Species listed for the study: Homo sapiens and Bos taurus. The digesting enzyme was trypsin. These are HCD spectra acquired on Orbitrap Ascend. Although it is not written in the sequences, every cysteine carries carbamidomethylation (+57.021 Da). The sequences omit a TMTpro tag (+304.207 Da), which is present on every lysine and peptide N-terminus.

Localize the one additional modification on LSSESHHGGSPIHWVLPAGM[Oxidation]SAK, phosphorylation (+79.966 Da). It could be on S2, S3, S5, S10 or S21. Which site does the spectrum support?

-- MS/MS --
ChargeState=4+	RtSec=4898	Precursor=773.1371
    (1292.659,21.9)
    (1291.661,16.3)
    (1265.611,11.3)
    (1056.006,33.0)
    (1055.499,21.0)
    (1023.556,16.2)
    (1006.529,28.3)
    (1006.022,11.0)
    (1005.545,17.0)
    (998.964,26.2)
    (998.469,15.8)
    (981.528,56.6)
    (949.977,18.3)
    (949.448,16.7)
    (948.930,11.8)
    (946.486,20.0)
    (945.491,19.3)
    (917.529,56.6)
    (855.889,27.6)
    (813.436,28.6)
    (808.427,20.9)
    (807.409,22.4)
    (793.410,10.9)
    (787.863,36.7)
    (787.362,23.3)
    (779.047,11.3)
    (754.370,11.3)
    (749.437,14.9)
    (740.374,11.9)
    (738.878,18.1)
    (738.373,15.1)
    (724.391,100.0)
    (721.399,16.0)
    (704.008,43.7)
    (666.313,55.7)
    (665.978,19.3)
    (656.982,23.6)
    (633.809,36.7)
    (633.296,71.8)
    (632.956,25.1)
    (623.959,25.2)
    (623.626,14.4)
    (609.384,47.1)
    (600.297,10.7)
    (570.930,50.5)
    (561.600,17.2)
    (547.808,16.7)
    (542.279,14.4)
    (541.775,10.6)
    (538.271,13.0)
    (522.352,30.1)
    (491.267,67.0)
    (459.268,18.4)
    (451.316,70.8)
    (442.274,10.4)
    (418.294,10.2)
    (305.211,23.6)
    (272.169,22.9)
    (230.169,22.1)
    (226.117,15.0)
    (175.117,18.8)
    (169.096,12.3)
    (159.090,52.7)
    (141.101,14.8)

It is on S10, making the peptide LSSESHHGGS[Phospho]PIHWVLPAGM[Oxidation]SAK. The ion evidence from b7(2+) at 541.775, b5 at 808.427 and b6 at 945.491 matches a modified S10 and not a modification on S5. Compatible with b4 at 721.399, b5 at 808.427 and b6 at 945.491: S10. Not compatible: S3. b4 at 721.399, b5 at 808.427 and b6 at 945.491 will fit S10 but will not fit S2.

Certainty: 0.99
Annotation:
Imm-W	159.090
internal-PAG	226.117
intact tag	305.211
b1	418.294
y1	451.316
y7-CH4SO(2+)	459.268
y7(2+)	491.267
y2	522.352
b7(2+)	541.775
y8(2+)	547.808
b13(3+)	570.930
y3	609.384
b14(3+)	632.956
b15(3+)	665.978
b4	721.399
b12-H3PO4(2+)	738.373
b12-H3PO4(2+) isotope	738.878
y5-CH4SO	749.437
b12(2+)	787.362
b12(2+) isotope	787.863
b5	808.427
y5	813.436
b13(2+)	855.889
y7-CH4SO	917.529
b6	945.491
b6 isotope	946.486
b14(2+)	948.930
y7	981.528
b15(2+)	998.469
b15(2+) isotope	998.964
b16-H3PO4(2+)	1006.022
b10-H3PO4	1265.611